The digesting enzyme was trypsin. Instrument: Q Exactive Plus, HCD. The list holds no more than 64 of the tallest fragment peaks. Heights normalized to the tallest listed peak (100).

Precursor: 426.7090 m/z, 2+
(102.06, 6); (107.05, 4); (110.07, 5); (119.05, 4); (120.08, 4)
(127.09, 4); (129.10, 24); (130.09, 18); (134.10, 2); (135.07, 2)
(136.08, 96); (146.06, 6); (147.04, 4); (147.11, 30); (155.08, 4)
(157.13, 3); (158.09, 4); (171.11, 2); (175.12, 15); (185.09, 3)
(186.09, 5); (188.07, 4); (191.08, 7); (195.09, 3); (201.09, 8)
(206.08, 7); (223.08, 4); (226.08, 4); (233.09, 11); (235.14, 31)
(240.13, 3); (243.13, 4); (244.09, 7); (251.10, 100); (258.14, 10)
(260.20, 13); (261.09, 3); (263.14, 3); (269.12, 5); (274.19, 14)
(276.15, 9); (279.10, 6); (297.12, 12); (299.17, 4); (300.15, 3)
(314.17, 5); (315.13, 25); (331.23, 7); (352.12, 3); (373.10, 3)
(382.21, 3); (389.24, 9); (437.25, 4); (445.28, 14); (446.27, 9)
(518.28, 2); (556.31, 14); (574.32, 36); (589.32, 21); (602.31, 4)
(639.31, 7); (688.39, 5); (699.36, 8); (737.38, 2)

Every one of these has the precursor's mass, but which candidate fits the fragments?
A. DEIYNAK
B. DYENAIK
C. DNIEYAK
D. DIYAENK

Option B: DYENAIK.

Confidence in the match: 99%
Assigned peaks: 251.10: a2 | 136.08: immonium Y | 574.32: y5 | 147.11: y1 | 315.13: internal ENA | 129.10: y1-H2O | 130.09: y1-NH3 | 556.31: y5-H2O | 445.28: y4 | 260.20: y2 | 297.12: internal ENA-H2O | 244.09: internal EN | 331.23: y3 | 102.06: immonium E | 279.10: b2 | 186.09: internal NA | 299.17: internal NAI | 158.09: internal NA-CO | 226.08: internal EN-H2O | 261.09: b2-H2O | 737.38: y6
Likely co-fragmented peptide: YVAEIEK (2+), giving 263.14: b2 | 276.15: y2 | 389.24: y3 | 518.28: y4 | 589.32: y5 | 688.39: y6